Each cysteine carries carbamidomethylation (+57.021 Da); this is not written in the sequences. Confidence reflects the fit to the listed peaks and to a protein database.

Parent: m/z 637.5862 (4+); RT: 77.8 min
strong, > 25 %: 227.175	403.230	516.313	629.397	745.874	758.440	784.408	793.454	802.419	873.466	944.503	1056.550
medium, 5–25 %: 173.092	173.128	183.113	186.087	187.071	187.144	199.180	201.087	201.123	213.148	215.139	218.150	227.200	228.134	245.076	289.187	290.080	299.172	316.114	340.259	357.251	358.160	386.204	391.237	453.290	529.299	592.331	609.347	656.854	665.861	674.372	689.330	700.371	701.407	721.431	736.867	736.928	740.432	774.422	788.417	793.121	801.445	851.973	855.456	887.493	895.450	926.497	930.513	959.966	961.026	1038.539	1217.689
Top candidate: EAAFRNIKTVAECLADELINAAK [almost certain, 99%]
Modifications: only the fixed ones | Elemental formula: C110H183N31O36S | Bonds covered: 14 of 22 | Protein match: Small ribosomal subunit protein uS7B (RpS5b, Q9VFE4) | Species: Drosophila melanogaster
Identified fragments:
y2: 218.15
y3: 289.19
y4: 403.23
y5: 516.31
y6: 629.40
y7: 758.44
y8: 873.47
y9: 944.50
y10++: 529.30
b2: 201.09
b6: 689.33
b7: 802.42
b8: 930.51
b12++: 665.86
b13++: 745.87
b16++: 895.45
b17++: 959.97
y2-NH3: 201.12
y4-NH3: 386.20
y7-H2O: 740.43
y8-H2O: 855.46
y9-H2O: 926.50
y19-NH3++: 1056.55
b7-H2O: 784.41
b11-H2O++: 592.33
b12-H2O++: 656.85
b13-H2O++: 736.87
a2: 173.09
a7: 774.42
internal NA: 186.09
internal AD: 187.07
internal LI-CO: 199.18
internal LI: 227.18
internal NI: 228.13
internal DE: 245.08
internal EC: 290.08
internal INA: 299.17
internal ADE: 316.11
internal DEL: 358.16

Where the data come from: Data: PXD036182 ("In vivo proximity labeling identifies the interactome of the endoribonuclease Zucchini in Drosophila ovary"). Source species: Drosophila melanogaster. Sample conditions: material: ovary; genotype: transgenic Zucchini-TurboID; treatment: bait: Zucchini-TurboID; extract: streptavidin-enriched biotinylated peptides. Proteins were digested with trypsin. How were the spectra acquired? On Orbitrap Eclipse, using HCD.